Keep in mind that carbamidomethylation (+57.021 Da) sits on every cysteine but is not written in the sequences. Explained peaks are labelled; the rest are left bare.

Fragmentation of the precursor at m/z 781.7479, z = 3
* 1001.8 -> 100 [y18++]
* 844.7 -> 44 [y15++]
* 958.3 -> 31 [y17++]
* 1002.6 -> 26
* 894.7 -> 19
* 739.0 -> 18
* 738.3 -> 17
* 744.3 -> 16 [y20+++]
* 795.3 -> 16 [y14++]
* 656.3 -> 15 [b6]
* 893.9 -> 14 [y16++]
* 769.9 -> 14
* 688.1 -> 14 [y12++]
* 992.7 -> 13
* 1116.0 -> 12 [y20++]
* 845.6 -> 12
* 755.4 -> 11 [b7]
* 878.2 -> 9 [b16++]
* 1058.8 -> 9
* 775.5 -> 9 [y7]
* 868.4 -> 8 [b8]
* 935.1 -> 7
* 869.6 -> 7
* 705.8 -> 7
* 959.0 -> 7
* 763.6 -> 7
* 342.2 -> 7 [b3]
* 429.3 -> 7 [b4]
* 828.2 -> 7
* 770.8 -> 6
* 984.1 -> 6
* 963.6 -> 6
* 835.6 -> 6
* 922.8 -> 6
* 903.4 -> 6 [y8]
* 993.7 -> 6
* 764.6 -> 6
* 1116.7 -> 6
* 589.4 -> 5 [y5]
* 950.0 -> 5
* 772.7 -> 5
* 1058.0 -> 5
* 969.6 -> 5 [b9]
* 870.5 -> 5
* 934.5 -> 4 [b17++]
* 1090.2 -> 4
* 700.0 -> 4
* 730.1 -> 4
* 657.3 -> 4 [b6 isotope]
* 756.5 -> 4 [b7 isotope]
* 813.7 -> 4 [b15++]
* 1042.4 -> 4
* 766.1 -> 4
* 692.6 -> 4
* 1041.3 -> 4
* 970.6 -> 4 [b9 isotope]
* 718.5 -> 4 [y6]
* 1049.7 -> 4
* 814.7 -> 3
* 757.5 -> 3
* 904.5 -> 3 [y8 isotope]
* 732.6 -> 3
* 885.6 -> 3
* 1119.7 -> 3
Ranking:
- (ac)-ADLSQVVLTEVDKQGEIDTLK - secure
Theoretical neutral mass: 2342.2217 Da
Mass error: +0.1 ppm
Share of listed intensity explained: 56%
Bond coverage: 13 of 20
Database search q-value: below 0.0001

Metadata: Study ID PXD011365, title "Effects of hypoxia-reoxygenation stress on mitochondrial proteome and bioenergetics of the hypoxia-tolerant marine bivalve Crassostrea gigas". organism=Magallana gigas. Sample conditions: material: gill mitochondria; extract: phosphoprotein-enriched mitochondrial proteins. Digestion was done with trypsin. Which fragmentation method? CID. Fragment masses are of low resolution, good to about 0.5 m/z.